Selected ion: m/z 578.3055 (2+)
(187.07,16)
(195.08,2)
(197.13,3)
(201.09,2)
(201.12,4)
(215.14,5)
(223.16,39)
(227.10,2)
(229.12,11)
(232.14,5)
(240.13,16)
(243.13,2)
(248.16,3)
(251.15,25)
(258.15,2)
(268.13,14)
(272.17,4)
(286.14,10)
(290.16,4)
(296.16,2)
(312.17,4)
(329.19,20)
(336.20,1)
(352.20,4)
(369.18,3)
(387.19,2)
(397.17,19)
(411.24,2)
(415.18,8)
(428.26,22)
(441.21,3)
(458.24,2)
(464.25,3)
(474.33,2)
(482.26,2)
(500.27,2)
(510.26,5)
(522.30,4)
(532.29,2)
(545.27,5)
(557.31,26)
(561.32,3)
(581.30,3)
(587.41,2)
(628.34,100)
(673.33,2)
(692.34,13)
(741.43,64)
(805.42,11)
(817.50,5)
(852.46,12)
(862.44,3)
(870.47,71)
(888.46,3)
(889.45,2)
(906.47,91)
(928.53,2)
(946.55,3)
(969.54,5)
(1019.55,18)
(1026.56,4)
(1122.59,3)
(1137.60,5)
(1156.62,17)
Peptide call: EGVEIAEVGPR
Conf.: 99%
Also possible: -
Mods: none
Formula: C49H82N14O18
Calculated monoisotopic mass: 1154.5932 Da
Intensity explained: 58%
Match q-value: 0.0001
Taxon: Saccharomyces cerevisiae
Order taken from the database: P10-R11
Matched peaks: 272.17 -> y2+ +PR, 329.19 -> y3+ +G, 428.26 -> y4+ +V, 557.31 -> y5+ +E, 628.34 -> y6+ +A, 741.43 -> y7+ +I, 870.47 -> y8+ +E, 969.54 -> y9+ +V, 1026.56 -> y10+ +G, 187.07 -> b2+ +EG, 286.14 -> b3+ +V, 415.18 -> b4+ +E, 312.17 -> y3-NH3+, 411.24 -> y4-NH3+, 852.46 -> y8-H2O+, 268.13 -> b3-H2O+, 397.17 -> b4-H2O+, 510.26 -> b5-H2O+, 581.30 -> b6-H2O+, 258.15 -> a3+, 387.19 -> a4+, 201.09 -> internal-AE, 201.12 -> internal-VE-CO, 215.14 -> internal-EI-CO, 229.12 -> internal-VE, 243.13 -> internal-EI

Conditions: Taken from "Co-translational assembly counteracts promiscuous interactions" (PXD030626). The biological source of the sample is Saccharomyces cerevisiae. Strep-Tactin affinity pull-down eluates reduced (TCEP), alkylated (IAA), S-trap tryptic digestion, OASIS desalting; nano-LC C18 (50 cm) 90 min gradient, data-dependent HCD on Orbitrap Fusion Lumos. Sample conditions: material: affinity pull-down eluate. The protease here was trypsin. Data acquired on Orbitrap Fusion Lumos. Fragment m/z values are singly charged equivalents where a charge could be assigned, and as recorded otherwise.